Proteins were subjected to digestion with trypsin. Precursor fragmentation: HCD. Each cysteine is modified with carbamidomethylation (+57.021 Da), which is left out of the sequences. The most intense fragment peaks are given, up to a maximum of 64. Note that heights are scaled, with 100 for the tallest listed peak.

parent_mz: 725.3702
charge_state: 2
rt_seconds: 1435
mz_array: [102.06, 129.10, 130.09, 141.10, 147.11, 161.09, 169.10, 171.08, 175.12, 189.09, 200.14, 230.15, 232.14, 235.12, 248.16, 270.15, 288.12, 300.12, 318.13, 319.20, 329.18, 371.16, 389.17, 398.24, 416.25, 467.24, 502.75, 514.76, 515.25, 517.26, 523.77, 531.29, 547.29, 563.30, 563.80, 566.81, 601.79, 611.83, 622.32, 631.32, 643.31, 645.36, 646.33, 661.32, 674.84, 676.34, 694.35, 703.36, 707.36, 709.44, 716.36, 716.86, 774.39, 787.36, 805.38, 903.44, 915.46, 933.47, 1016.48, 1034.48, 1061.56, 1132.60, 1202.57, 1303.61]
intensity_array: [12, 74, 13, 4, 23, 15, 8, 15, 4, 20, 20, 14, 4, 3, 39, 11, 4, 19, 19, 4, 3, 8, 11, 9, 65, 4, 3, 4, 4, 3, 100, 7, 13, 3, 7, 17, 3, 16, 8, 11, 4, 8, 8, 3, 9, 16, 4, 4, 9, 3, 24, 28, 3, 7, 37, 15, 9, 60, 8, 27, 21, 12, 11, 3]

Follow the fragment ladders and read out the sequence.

Neutral precursor mass: 1448.726 Da, from m/z 725.3702 at charge 2+.

y series (read from the C-terminus; start 19.018, water plus a proton):
y1 147.11: +128.09 = K
y2 248.16: +101.05 = T
y3 319.20: +71.04 = A
y4 416.25: +97.05 = P
y5 547.29: +131.04 = M
y6 676.34: +129.05 = E
y7 805.38: +129.04 = E
y8 933.47: +128.09 = K
y9 1061.56: +128.09 = K
y10 1132.60: +71.04 = A
Whole peptide (MH+) minus the last y ion: 317.13 = possibly M + W (order not shown)

The b series goes from the N-terminus, and its starting value is a proton (1.007):
b2 189.09: +188.08 = possibly S + T (order not shown)
b3 318.13: +129.04 = E
b4 389.17: +71.04 = A
b5 517.26: +128.09 = K
b6 645.36: +128.10 = K
b7 774.39: +129.03 = E
b8 903.44: +129.05 = E
b9 1034.48: +131.04 = M
b11 1202.57: +168.09 = possibly A + P (order not shown)
b12 1303.61: +101.04 = T
Last b ion to whole peptide (MH+, less water): 128.11 = K

These singly charged ions give only part of the sequence: [188.08 Da]EAKKEEMPATK.

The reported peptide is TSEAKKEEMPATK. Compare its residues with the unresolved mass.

TS weighs 188.080, for the gap of 188.08.
The peptide's calculated mass is 1448.718 Da.

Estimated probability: 99%
Fragment matches:
102.06  imm. E
129.10  y1-H2O
130.09  y1-NH3
141.10  PA-CO internal
147.11  y1
161.09  a2
169.10  PA internal
171.08  b2-H2O
189.09  b2
200.14  AK internal
230.15  y2-H2O
248.16  y2
270.15  PAT internal
288.12  SEA internal
300.12  b3-H2O
318.13  b3
319.20  y3
329.18  EAK internal
371.16  b4-H2O
389.17  b4
398.24  y4-H2O
416.25  y4
467.24  y8 2+
517.26  b5
531.29  y9 2+
547.29  y5
566.81  y10 2+
601.79  b11 2+
622.32  y11-H2O 2+
631.32  y11 2+
643.31  b12-H2O 2+
645.36  b6
674.84  y12 2+
676.34  y6
716.36  precursor-H2O 2+
716.86  precursor-NH3 2+
774.39  b7
787.36  y7-H2O
805.38  y7
903.44  b8
915.46  y8-H2O
933.47  y8
1016.48  b9-H2O
1034.48  b9
1061.56  y9
1132.60  y10
1202.57  b11
1303.61  b12